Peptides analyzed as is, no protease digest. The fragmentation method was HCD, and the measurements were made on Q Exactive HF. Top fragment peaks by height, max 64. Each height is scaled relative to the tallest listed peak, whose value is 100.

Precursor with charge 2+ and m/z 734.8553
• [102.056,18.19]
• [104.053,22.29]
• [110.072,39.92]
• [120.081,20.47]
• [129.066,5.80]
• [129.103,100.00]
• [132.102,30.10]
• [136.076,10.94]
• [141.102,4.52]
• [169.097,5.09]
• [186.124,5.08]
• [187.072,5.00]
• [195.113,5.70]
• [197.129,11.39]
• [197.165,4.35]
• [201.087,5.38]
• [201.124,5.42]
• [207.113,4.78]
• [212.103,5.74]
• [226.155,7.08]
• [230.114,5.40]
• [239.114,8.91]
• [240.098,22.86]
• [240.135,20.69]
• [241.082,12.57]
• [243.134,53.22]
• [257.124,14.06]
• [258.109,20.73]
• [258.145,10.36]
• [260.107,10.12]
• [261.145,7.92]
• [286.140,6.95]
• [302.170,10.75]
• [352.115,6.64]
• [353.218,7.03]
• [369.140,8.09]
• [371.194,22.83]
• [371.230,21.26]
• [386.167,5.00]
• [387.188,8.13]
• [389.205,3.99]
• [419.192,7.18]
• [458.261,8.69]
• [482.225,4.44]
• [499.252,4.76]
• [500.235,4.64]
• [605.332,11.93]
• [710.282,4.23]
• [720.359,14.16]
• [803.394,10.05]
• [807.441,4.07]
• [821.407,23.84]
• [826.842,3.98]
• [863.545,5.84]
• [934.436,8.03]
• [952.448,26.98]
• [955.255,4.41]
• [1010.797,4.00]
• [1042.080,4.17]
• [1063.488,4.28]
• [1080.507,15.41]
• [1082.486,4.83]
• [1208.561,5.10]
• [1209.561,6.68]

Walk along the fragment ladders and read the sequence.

The precursor has m/z 734.8553 and charge 2+, which gives a neutral mass of 1467.696 Da.

The y series is read from the C-terminus and starts from water plus a proton (19.018):
y1 132.102: +113.084 = L/I
y2 261.145: +129.043 = E
y3 389.205: +128.060 = Q
Step from the final y ion to the whole peptide (MH+): 1079.50 = residues left unassigned

Series: b; read from: N-terminus; start: a proton (1.007):
b2 258.145: +257.138 = maybe E + K, or R + T; order not shown
b3 371.230: +113.085 = L/I
b4 458.261: +87.031 = S
b5 605.332: +147.071 = F
b6 720.359: +115.027 = D
b7 821.407: +101.048 = T
b8 952.448: +131.041 = M
b9 1080.507: +128.059 = Q
b10 1208.561: +128.054 = Q
Remainder from the last b ion to MH+ minus water: 242.13 = maybe E + L/I, or K + N; order not shown

Reading, N- to C-terminus: {257.138}LSFDTMQQEL (unresolved stretches are given as masses). Read L as L or I.

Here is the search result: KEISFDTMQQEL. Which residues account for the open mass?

Gap 257.138 -> KE (257.138)
Whole peptide: calculated 1467.692 Da, measured 1467.696.

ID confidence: confident
Fragment matches:
imm E: 102.06
imm M: 104.05
imm F: 120.08
y1: 132.10
int. IS: 201.12
int. QE-28: 230.11
int. QE-18: 240.10
b2-18: 240.14
y2-18: 243.13
int. QQ: 257.12
int. QE: 258.11
b2: 258.15
int. MQ: 260.11
y2: 261.15
b3-18: 353.22
y3-18: 371.19
b3: 371.23
int. QQE: 386.17
y3: 389.21
b4: 458.26
y4-18: 499.25
y4-17: 500.24
b5: 605.33
b6: 720.36
b7-18: 803.39
b7: 821.41
b8-18: 934.44
b8: 952.45
b9-17: 1063.49
b9: 1080.51
b10: 1208.56
b10 M+1: 1209.56